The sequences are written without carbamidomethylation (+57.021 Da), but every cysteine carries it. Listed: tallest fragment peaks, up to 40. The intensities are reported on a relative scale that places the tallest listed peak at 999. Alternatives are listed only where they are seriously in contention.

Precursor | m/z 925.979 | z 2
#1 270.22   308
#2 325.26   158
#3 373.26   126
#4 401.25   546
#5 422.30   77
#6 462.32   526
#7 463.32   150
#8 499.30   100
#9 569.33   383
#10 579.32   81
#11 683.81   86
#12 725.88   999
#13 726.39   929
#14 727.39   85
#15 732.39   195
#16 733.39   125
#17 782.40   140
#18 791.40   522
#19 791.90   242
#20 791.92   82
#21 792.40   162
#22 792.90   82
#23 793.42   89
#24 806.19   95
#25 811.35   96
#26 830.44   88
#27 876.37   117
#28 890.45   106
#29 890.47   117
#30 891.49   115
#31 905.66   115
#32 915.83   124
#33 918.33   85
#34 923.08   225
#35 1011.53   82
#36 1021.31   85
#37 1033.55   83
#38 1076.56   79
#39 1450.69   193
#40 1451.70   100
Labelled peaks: y4 462.32, y14 1450.69, y14++ 725.88, b3 270.22, b4 401.25, b6 569.33, b7 732.39, y15-H2O++ 782.40, a4 373.26, y15++ or a8 791.40, b9 or y8 890.45, y4 iso1 463.32, y14 iso1 1451.70
Possible sequences:
  LGVMPAYSAAEDALTTKL: 90%
Molecular formula: C82H135N19O27S | Calculated mass: 1849.9496 Da | Matched intensity: 53% | Cleavages seen: 5 of 17 | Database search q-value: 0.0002 | Protein match: Ketimine reductase mu-crystallin (CRYM, Q14894) | Residues the ladder does not order: L1-V3, P5-A6, S8-L14, T15-L18

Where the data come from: Derived from Homo sapiens. Proteogenomic atlas of the healthy human neural retina, combining long-read RNA sequencing, whole-genome sequencing and shotgun proteomics to find novel transcript and protein isoforms. Neural retina from three donors without visual impairment was digested with several proteases to maximise coverage and searched against a custom database of predicted novel open reading frames. Conditions of this sample: material: neural retina; clinical group: healthy (no visual impairment). Proteins were cut into peptides with chymotrypsin. The instrument used was timsTOF Pro 2. Expect fragment mass errors of up to 0.5 m/z.